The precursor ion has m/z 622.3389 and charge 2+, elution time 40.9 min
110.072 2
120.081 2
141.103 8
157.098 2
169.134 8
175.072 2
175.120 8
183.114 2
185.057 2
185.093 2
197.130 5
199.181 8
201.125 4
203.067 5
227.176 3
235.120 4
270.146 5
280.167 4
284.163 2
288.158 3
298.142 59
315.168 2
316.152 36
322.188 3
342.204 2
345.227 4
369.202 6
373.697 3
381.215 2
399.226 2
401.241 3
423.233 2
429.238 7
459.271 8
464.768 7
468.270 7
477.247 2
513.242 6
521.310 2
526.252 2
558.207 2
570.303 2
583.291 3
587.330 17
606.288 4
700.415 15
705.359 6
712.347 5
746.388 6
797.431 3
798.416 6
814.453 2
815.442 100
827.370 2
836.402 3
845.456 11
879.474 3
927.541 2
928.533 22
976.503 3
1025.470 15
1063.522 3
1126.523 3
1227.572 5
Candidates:
1) DSLIN(deam)LQNGIR	0.99
Modified residues: deamidation on N5; Elemental formula: C52H90N16O19; Bond coverage: 8 of 10
Assignments: a_2 = 175.072, y_1 = 175.120, internal-SL-H2O = 183.114, b_2-H2O = 185.057, internal-LI-CO = 199.181, internal-SL = 201.125, b_2 = 203.067, internal-LI = 227.176, a_3 = 288.158, b_3-H2O = 298.142, b_3 = 316.152, internal-LIN(deam) = 342.204, y_3 = 345.227, a_4 = 401.241, b_4 = 429.238, y_4 = 459.271, y_8^2+ = 464.768, y_9^2+ = 521.310, b_5-H2O = 526.252, y_5-NH3 = 570.303, y_5 = 587.330, y_6 = 700.415, y_7-NH3 = 798.416, y_7 = 815.442, y_8 = 928.533

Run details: Species sampled: Homo sapiens. Digestion enzyme: trypsin. Acquired with HCD fragmentation.